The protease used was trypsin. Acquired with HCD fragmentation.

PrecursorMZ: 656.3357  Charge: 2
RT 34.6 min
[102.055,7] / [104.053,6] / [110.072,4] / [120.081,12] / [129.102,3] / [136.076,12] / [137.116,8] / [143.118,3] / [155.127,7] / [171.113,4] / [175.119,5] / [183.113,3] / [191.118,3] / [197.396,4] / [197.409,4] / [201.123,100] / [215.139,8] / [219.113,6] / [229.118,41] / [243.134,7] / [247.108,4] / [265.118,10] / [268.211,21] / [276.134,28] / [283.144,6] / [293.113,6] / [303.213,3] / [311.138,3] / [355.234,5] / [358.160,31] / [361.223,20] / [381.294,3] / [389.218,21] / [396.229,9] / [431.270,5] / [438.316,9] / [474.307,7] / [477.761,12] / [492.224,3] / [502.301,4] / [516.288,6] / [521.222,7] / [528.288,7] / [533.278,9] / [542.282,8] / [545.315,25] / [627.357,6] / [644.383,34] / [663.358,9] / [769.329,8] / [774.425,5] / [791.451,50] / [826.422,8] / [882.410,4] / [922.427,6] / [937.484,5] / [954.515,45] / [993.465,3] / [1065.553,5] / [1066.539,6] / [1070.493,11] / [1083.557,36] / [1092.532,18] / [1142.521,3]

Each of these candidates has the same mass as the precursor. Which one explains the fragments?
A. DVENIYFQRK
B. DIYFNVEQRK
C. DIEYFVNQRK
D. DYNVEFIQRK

C, that is, DIEYFVNQRK. Matched fragment ions of the b and y series: 2 for A, 5 for B, 13 for C and 2 for D.

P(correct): 0.99
Marked peaks: 201.123 a2; 791.451 y6; 954.515 y7; 229.118 b2; 1083.557 y8; 644.383 y5; 358.160 b3; 545.315 y4; 120.081 immonium F; 136.076 immonium Y; 477.761 y7++; 265.118 internal-EY-CO; 533.278 y8-H2O++; 396.229 y6++; 215.139 internal-IE-CO; 542.282 y8++; 102.055 immonium E; 243.134 internal-IE; 528.288 y4-NH3; 521.222 b4; 1066.539 y8-NH3; 283.144 internal-YF-CO; 293.113 internal-EY; 627.357 y5-NH3; 774.425 y6-NH3; 1065.553 y8-H2O; 431.270 y3; 937.484 y7-NH3; 129.102 y1-H2O; 303.213 y2; 311.138 internal-YF